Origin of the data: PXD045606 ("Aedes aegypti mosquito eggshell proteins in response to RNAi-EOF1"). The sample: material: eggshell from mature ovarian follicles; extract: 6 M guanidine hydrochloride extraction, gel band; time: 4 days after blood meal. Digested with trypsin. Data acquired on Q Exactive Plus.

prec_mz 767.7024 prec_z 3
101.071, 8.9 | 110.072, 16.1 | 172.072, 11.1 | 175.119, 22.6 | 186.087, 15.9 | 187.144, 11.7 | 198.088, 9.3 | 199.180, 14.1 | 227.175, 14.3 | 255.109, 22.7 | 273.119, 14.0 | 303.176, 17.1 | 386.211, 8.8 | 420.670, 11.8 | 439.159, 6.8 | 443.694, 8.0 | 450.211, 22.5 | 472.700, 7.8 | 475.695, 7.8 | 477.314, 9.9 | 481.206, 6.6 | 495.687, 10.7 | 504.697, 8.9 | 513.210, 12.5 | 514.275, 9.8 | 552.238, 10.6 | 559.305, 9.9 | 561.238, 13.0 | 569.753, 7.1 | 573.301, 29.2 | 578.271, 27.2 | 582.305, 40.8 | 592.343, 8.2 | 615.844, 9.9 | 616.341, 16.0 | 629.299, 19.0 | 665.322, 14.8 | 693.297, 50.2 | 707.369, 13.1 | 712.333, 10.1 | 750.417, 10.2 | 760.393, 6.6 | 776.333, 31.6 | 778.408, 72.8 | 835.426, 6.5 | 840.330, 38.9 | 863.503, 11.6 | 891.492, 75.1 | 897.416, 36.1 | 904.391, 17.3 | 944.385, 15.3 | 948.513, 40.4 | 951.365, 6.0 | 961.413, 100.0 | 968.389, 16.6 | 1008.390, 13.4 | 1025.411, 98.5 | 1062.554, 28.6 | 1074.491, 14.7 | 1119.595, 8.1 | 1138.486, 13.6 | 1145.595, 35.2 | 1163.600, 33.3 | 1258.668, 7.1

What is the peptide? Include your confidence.
LLLHDDAIGNTLGQM(+15.99)DQM(+15.99)QR
Chance of being right: 99%

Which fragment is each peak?
ion	m/z
imm. Q	101.071
imm. H	110.072
GN internal	172.072
y(1)	175.119
GQ internal	186.087
a(2)	199.180
b(2)	227.175
GNT-18 internal	255.109
GNT internal	273.119
y(2)	303.176
y(3)-64	386.211
y(6)^2	420.670
HDDA internal	439.159
y(3)	450.211
y(7)-18^2	475.695
b(4)	477.314
y(8)-64^2	481.206
y(8)-17^2	504.697
y(8)^2	513.210
y(4)-64	514.275
y(4)-17	561.238
y(9)^2	569.753
b(11)-18^2	573.301
y(4)	578.271
b(11)^2	582.305
b(5)	592.343
y(5)-64	629.299
y(5)	693.297
b(6)	707.369
a(7)	750.417
b(7)-18	760.393
y(6)-64	776.333
b(7)	778.408
y(6)	840.330
b(8)	891.492
y(7)-64	904.391
b(9)	948.513
y(7)-17	951.365
y(8)-64	961.413
y(7)	968.389
y(8)-17	1008.390
y(8)	1025.411
b(10)	1062.554
y(9)-64	1074.491
y(9)	1138.486
b(11)-18	1145.595
b(11)	1163.600
b(12)-18	1258.668